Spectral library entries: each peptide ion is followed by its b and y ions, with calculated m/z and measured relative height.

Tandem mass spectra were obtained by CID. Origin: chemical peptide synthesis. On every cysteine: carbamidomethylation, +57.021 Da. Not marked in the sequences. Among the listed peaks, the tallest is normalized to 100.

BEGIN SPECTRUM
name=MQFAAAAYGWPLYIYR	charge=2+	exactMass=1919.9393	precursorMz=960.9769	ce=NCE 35
#m/z	Relative intensity	Annotation
338.182	6	y2+
407.175	3	b3+
451.266	16	y3+
478.212	3	b4+
549.249	5	b5+
614.330	9	y4+
615.819	6	y9++
620.286	8	b6+
691.323	16	b7+
722.375	2	y12++
727.414	2	y5+
824.466	100	y6+
831.427	7	y14++
854.387	43	b8+
895.457	4	y15++
911.408	29	b9+
1010.546	38	y7+
1067.567	92	y8+
1097.487	67	b10+
1230.631	45	y9+
1301.668	28	y10+
1307.624	5	b12+
1372.705	18	y11+
1443.742	7	y12+
1470.688	14	b13+
1514.779	4	y13+
1583.771	9	b14+
1661.848	2	y14+
1746.835	4	b15+
END SPECTRUM

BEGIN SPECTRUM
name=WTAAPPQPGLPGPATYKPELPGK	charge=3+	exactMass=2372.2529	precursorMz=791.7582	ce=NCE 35
#m/z	Relative intensity	Annotation
288.134	1	b2+
359.171	2	b3+
430.208	8	b4+
677.872	6	y13++
752.373	2	b7+
811.451	10	y16++
924.007	6	y18++
972.533	100	y19++
1008.052	6	y20++
1019.531	1	b10+
1043.570	11	y21++
1094.094	1	y22++
END SPECTRUM

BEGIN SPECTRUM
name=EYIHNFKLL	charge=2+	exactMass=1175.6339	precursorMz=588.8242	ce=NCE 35
#m/z	Relative intensity	Annotation
245.186	32	y2+
293.113	12	b2+
373.281	8	y3+
386.229	12	y6++
442.771	16	y7++
466.735	12	b7++
520.349	12	y4+
523.277	100	b8++
524.303	28	y8++
543.256	20	b4+
634.392	24	y5+
657.299	8	b5+
771.451	28	y6+
804.367	16	b6+
884.535	8	y7+
932.462	36	b7+
END SPECTRUM

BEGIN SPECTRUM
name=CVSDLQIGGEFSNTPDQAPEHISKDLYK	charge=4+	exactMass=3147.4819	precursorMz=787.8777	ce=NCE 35
#m/z	Relative intensity	Annotation
260.106	3	b2+
289.504	2	y7+++
310.176	2	y2+
333.695	2	y5++
347.138	1	b3+
377.211	2	y6++
410.556	2	y10+++
423.260	6	y3+
462.165	5	b4+
476.921	1	y12+++
502.282	3	y8++
515.263	2	y13+++
538.287	3	y4+
575.249	22	b5+
581.297	5	y15+++
615.330	9	y10++
619.311	5	y16+++
648.322	10	y17+++
650.848	5	y11++
666.382	2	y5+
697.344	31	y18+++
703.308	48	b6+
714.878	14	y12++
740.359	13	y19+++
753.414	20	y6+
759.366	24	y20+++
772.391	36	y13++
778.373	61	y21+++
816.068	5	y22+++
816.392	57	b7+
820.918	100	y14++
858.754	2	y23+++
866.498	3	y7+
871.441	31	y15++
873.413	11	b8+
896.449	2	y24+++
909.417	5	b25+++
928.463	57	y16++
930.435	14	b9+
934.791	11	y25+++
947.112	5	b26+++
963.802	51	y26+++
971.979	74	y17++
1001.466	3	b27+++
1003.557	2	y8+
1045.513	64	y18++
1059.478	37	b10+
1110.034	8	y19++
1132.600	3	y9+
1138.545	21	y20++
1142.003	1	b21++
1167.056	35	y21++
1206.546	4	b11+
1223.598	10	y22++
1242.061	2	b23++
1287.627	1	y23++
1428.748	2	y12+
END SPECTRUM

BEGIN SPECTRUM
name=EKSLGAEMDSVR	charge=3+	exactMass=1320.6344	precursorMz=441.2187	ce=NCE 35
#m/z	Relative intensity	Annotation
129.576	2	b2++
173.092	2	b3++
175.119	8	y1+
181.113	1	y3++
229.634	4	b4++
238.627	4	y4++
258.145	4	b2+
274.187	9	y2+
293.663	1	b6++
304.147	59	y5++
358.185	11	b7++
361.219	30	y3+
368.668	29	y6++
404.187	7	y7++
423.705	30	b8++
432.698	23	y8++
458.261	6	b4+
476.246	100	y4+
481.218	6	b9++
489.240	1	y9++
515.282	6	b5+
524.734	2	b10++
532.756	3	y10++
586.320	3	b6+
607.287	61	y5+
715.362	11	b7+
736.329	6	y6+
END SPECTRUM

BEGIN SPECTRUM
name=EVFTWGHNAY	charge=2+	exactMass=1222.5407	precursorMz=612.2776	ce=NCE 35
#m/z	Relative intensity	Annotation
182.081	21	y1+
229.118	15	b2+
253.118	4	y2+
367.161	3	y3+
374.164	1	y6++
376.187	10	b3+
424.688	9	y7++
477.234	11	b4+
486.222	3	b8++
498.222	33	y8++
504.220	13	y4+
521.741	74	b9++
547.756	1	y9++
561.242	100	y5+
663.314	9	b5+
720.335	2	b6+
747.321	55	y6+
848.369	55	y7+
857.394	3	b7+
971.437	4	b8+
995.437	50	y8+
1042.474	60	b9+
END SPECTRUM

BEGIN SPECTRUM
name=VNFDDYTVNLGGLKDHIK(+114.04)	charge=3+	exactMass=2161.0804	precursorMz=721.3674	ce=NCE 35
#m/z	Relative intensity	Annotation
214.119	3	b2+
261.156	2	y1+
361.187	2	b3+
374.240	1	y2+
476.214	1	b4+
491.277	2	y8++
547.819	2	y9++
591.241	3	b5+
604.841	5	y10++
626.326	1	y4+
654.375	8	y11++
704.899	19	y12++
754.421	1	y5+
786.431	19	y13++
843.944	23	y14++
867.505	2	y6+
894.931	1	b16++
901.458	26	y15++
924.526	1	y7+
951.473	2	b17++
954.420	1	b8+
974.992	100	y16++
981.548	1	y8+
1032.013	9	y17++
END SPECTRUM

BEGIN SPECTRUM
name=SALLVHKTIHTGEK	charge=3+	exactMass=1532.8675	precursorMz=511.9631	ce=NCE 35
#m/z	Relative intensity	Annotation
159.076	6	b2+
272.160	14	b3+
286.145	3	y5++
333.177	1	y3+
385.245	8	b4+
393.211	3	y7++
425.761	4	b8++
434.225	8	y4+
457.259	7	y8++
482.303	4	b9++
484.313	4	b5+
525.788	22	y9++
550.832	4	b10++
571.283	10	y5+
575.322	47	y10++
621.372	3	b6+
629.867	1	b12++
631.864	61	y11++
684.367	5	y6+
688.406	100	y12++
694.388	18	b13++
723.925	5	y13++
749.467	4	b7+
785.415	7	y7+
913.510	3	y8+
END SPECTRUM

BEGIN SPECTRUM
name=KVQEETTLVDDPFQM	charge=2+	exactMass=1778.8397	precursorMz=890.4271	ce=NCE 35
#m/z	Relative intensity	Annotation
278.117	3	y2+
425.185	1	y3+
485.272	2	b4+
522.238	31	y4+
614.314	6	b5+
637.265	13	y5+
678.338	4	b12++
715.362	8	b6+
752.292	53	y6+
815.902	19	b14++
816.410	26	b7+
851.360	79	y7+
929.494	100	b8+
964.444	12	y8+
1028.562	98	b9+
1065.492	7	y9+
1143.589	21	b10+
1166.540	7	y10+
1258.616	30	b11+
1295.582	2	y11+
1424.625	2	y12+
1502.737	10	b13+
1552.684	1	y13+
END SPECTRUM

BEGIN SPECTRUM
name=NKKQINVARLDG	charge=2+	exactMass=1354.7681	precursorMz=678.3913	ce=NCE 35
#m/z	Relative intensity	Annotation
243.145	13	b2+
371.240	4	b3+
372.704	2	y7++
413.251	1	b7++
429.246	1	y8++
448.769	2	b8++
460.251	7	y4+
499.299	8	b4+
526.820	17	b9++
531.289	16	y5+
557.322	19	y10++
583.362	20	b10++
612.383	21	b5+
621.370	25	y11++
630.357	10	y6+
640.875	100	b11++
726.426	4	b6+
744.400	23	y7+
825.494	6	b7+
857.484	30	y8+
896.531	20	b8+
985.543	50	y9+
1113.637	30	y10+
END SPECTRUM

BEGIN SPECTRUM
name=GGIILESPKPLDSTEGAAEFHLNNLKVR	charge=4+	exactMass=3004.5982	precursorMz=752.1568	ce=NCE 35
#m/z	Relative intensity	Annotation
228.134	3	b3+
341.218	6	b4+
372.230	1	y6++
423.907	1	y10+++
448.266	3	b9++
454.302	6	b5+
471.265	1	y12+++
490.272	2	y13+++
497.301	3	y8++
515.366	1	y4+
553.334	3	b11++
566.969	6	y15+++
570.835	4	y9++
583.345	10	b6+
595.980	6	y16+++
610.848	7	b12++
629.409	2	y5+
634.322	4	y17+++
635.357	10	y10++
654.364	5	b13++
670.377	15	b7+
704.888	13	b14++
706.394	16	y12++
717.364	6	b21+++
734.905	74	y13++
743.452	43	y6+
767.430	6	b8+
769.409	4	b15++
779.417	21	y21+++
793.073	2	b23+++
797.920	3	b16++
799.426	28	y14++
808.427	32	y22+++
833.438	2	b17++
849.950	14	y15++
851.442	63	y23+++
856.536	6	y7+
868.957	5	b18++
889.136	100	y24+++
893.466	16	y16++
895.525	5	b9+
911.480	4	b26+++
926.831	43	y25+++
933.478	4	b19++
944.503	1	b27+++
950.979	8	y17++
964.526	3	y26+++
983.533	2	y27+++
992.578	2	b10+
993.595	2	y8+
1007.012	2	b20++
1056.048	5	y19++
1105.662	2	b11+
1220.688	4	b12+
1307.721	2	b13+
END SPECTRUM